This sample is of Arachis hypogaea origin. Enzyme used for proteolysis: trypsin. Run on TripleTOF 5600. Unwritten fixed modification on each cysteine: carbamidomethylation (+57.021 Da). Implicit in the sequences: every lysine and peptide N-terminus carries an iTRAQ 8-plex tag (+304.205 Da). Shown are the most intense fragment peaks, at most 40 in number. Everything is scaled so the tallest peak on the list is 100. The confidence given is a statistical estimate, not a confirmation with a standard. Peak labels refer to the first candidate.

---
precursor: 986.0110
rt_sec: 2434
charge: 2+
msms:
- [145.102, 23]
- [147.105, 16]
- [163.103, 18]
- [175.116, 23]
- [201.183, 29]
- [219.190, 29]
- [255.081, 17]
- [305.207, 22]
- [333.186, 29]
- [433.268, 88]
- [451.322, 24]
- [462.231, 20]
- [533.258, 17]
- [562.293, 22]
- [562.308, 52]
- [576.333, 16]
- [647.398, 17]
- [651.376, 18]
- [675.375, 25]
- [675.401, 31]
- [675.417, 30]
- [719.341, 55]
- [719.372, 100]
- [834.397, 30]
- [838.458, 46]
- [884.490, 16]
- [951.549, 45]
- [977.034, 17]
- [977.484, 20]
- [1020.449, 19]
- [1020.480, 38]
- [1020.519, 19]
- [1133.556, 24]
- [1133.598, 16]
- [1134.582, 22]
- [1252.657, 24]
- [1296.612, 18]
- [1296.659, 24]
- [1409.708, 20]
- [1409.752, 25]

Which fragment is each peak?
175.12 y(1), 333.19 y(3), 462.23 y(4), 533.26 y(5), 719.37 y(7), 834.40 y(8), 1020.48 y(9), 1133.56 y(10), 1296.61 y(11), 1409.71 y(12), 433.27 b(1), 562.31 b(2), 675.40 b(3), 838.46 b(4), 951.55 b(5), 1252.66 b(7), 647.40 a(3), 977.48 p-NH3^2

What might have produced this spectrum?
QELYLWDSVAESAR
Probability: 0.99

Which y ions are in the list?
y1, y3, y4, y5, y7, y8, y9, y10, y11 and y12.

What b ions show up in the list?
b1, b2, b3, b4, b5 and b7.